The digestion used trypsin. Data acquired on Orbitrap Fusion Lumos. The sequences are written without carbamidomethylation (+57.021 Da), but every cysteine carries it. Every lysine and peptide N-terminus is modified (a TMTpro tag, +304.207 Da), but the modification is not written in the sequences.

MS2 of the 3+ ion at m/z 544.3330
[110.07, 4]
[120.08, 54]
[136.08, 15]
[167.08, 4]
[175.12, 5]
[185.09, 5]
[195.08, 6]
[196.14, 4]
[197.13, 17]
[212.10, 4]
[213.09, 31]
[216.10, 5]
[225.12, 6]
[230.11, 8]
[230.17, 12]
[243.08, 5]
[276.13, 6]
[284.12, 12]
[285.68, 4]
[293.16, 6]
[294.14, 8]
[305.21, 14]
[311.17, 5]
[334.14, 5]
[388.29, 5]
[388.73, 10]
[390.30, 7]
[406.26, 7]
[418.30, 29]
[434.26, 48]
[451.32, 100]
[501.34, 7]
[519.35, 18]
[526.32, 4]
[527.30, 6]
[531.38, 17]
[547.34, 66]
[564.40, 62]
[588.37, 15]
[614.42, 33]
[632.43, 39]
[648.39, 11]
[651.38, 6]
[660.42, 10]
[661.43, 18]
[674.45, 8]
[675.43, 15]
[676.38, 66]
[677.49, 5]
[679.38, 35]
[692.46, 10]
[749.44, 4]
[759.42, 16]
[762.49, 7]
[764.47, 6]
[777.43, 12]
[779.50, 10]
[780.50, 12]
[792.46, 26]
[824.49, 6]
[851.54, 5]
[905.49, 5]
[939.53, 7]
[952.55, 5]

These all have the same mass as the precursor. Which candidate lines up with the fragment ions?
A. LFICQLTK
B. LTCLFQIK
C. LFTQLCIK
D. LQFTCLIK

(B)
Ion matches (b and y): 2 for A, 8 for B, 3 for C and 4 for D.

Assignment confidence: 99%
Ions assigned: y1 at 451.32 | y2 at 564.40 | F immonium at 120.08 | b3 at 679.38 | b1 at 418.30 | b4 at 792.46 | b2 at 519.35 | y3-NH3 at 675.43 | intact tag at 305.21 | y3 at 692.46 | y3-H2O at 674.45 | b2-H2O at 501.34 | a1 at 390.30 | b5 at 939.53 | a4 at 764.47 | a3 at 651.38